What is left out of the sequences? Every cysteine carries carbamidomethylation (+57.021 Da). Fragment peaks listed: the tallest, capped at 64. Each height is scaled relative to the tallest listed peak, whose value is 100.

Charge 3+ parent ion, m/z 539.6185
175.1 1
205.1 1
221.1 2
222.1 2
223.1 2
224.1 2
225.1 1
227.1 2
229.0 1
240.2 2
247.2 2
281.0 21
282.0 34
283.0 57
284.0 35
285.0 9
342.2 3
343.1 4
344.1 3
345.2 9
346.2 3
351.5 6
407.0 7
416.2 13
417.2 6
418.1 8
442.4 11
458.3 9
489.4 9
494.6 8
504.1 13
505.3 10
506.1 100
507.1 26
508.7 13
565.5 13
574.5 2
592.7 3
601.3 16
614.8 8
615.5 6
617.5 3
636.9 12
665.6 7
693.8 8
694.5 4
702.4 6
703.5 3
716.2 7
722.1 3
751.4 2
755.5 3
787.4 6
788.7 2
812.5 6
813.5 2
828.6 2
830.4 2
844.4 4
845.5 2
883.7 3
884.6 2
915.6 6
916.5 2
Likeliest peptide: DPGTVFVAGATGQAGIR
Confidence in the match: very strong
Lower-ranked matches: -
Mods: none
Precursor mass error: +1.1 ppm
Backbone bonds with an ion: 10 of 16
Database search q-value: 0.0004
Measured neutral mass: 1615.834 Da
Residues whose order the peaks leave open: D1-V5, G12-Q13, G15-I16
Peak labels: {"345.2": "y3", "416.2": "y4", "442.4": "y10-H2O²⁺", "458.3": "b10²⁺", "508.7": "b11²⁺", "565.5": "y12-H2O²⁺", "574.5": "y12²⁺", "601.3": "y6", "614.8": "y13-H2O²⁺", "617.5": "b6", "636.9": "b14²⁺", "702.4": "y7", "703.5": "y7+i", "716.2": "b7", "722.1": "b16²⁺", "787.4": "b8", "844.4": "b9", "845.5": "b9+i", "915.6": "b10", "916.5": "b10+i"}

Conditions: Taxon: Populus tremula x Populus alba. Conditions of this sample: strain: INRA 717-1B4; material: leaf; extract: chitin bead affinity pull-down, SDS-PAGE gel slice in-gel tryptic digest. Protease used: trypsin. Spectrometer: LTQ Orbitrap Velos. MS2 resolution: low (0.5 m/z tolerance).